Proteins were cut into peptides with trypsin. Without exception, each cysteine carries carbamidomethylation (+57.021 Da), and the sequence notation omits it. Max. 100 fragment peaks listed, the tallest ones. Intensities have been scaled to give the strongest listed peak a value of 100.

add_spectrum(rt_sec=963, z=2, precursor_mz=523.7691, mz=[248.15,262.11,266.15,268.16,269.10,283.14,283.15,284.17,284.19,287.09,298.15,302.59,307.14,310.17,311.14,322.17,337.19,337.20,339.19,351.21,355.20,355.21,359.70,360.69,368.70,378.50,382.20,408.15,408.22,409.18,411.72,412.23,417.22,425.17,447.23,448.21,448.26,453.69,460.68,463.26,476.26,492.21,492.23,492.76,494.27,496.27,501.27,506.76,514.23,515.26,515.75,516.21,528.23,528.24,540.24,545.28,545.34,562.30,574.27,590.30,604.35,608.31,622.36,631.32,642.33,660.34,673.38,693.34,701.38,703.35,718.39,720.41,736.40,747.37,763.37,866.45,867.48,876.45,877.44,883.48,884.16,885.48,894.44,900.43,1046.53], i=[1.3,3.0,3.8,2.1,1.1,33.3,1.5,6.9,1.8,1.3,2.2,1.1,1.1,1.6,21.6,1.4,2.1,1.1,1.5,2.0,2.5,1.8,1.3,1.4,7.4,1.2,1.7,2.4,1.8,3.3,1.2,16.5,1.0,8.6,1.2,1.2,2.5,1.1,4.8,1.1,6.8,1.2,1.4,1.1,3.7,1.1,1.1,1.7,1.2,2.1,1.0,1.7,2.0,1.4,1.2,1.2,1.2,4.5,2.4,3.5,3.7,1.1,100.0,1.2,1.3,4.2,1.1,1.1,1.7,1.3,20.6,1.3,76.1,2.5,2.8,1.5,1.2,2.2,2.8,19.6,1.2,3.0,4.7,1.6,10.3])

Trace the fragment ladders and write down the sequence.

For precursor m/z 523.7691 and charge 2+: neutral mass 1045.524 Da.

y series, read from the C-terminus, starting from water plus a proton (19.018):
y2 284.17: +265.15 = a gap that may be H + K (this step gives no order)
y3 355.21: +71.04 = A
y4 412.23: +57.02 = G
y6 622.36: +210.13 = a gap that may be L/I + P (this step gives no order)
y7 736.40: +114.04 = N
y8 883.48: +147.08 = F
End of the y ladder to MH+: 163.05 = Y

b ladder, starting at 1.007 for a proton, read from the N-terminus:
b2 311.14: +310.13 = a gap that may be F + Y (this step gives no order)
b3 425.17: +114.03 = N
b? 763.37: +338.20 = an unresolved gap
b? 900.43: +137.06 = H
What remains between the final b ion and the whole peptide (MH+, less water)? 128.09 = K

Result: YFN[gap 210.13]GAHK, incomplete where a mass is shown.

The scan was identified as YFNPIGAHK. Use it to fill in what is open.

210.13 Da is PI, whose residues add up to 210.137.
Whole peptide: calculated 1045.535 Da, measured 1045.524.

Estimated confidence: confident
Ion assignments: y6 at 622.36; y7 at 736.40; a2 at 283.14; b2 at 311.14; y8 at 883.48; y4 at 412.23; precursor at 1046.53; b3 at 425.17; y7²⁺ at 368.70; y2 at 284.17; internal PIGAH at 476.26; internal FN at 262.11; b7 at 763.37; b3-NH3 at 408.15; internal PIG at 268.16; precursor-NH3²⁺ at 515.26; y3 at 355.21; b8 at 900.43; y8-NH3 at 866.45